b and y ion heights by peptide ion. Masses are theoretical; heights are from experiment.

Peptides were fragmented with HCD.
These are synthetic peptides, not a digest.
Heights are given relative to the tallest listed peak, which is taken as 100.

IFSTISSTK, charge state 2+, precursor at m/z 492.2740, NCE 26
147.113	1 y1
248.160	1 y2
261.160	22 b2
318.682	1 y6++
335.193	2 y3
348.192	2 b3
362.198	1 y7++
422.225	6 y4
435.732	2 y8++
449.239	1 b4
535.309	5 y5
562.324	1 b5
636.356	9 y6
723.388	100 y7
870.457	28 y8

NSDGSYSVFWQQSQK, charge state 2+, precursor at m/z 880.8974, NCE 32
147.113	10 y1
202.082	30 b2
275.171	6 y2
317.109	12 b3
362.203	36 y3
374.131	6 b4
461.163	6 b5
490.262	33 y4
618.321	33 y5
624.226	2 b6
711.258	4 b7
804.400	64 y6
951.468	100 y7
1050.537	31 y8
1137.569	62 y9
1300.632	26 y10
1387.664	10 y11
1444.686	15 y12
1559.713	8 y13

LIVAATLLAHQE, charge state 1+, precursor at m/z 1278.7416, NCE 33
227.175	22 b2
276.119	29 y2
326.244	25 b3
397.281	23 b4
413.178	100 y3
468.318	16 b5
484.215	46 y4
569.366	52 b6
597.299	28 y5
682.450	37 b7
710.383	14 y6
795.534	14 b8
811.431	12 y7
866.571	12 b9
882.468	7 y8
953.505	6 y9
1003.630	18 b10
1052.573	7 y10
1131.688	17 b11

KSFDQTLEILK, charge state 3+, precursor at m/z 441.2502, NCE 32
147.113	89 y1
187.144	16 y3++
216.134	11 b2
260.197	100 y2
308.207	5 y5++
354.172	3 b6++
363.203	25 b3
373.281	41 y3
478.230	56 b4
502.324	93 y4
597.324	3 y10++
606.288	17 b5
615.408	62 y5
707.336	21 b6
716.455	23 y6
949.463	4 b8

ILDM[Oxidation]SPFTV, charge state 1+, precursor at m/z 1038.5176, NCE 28
219.134	8 y2
227.175	3 b2
342.202	14 b3
366.202	4 y3
463.255	100 y4
489.238	13 b4
550.287	32 y5
576.270	37 b5
673.323	6 b6
697.323	6 y6
812.349	5 y7
820.391	15 b7
921.439	14 b8
925.434	3 y8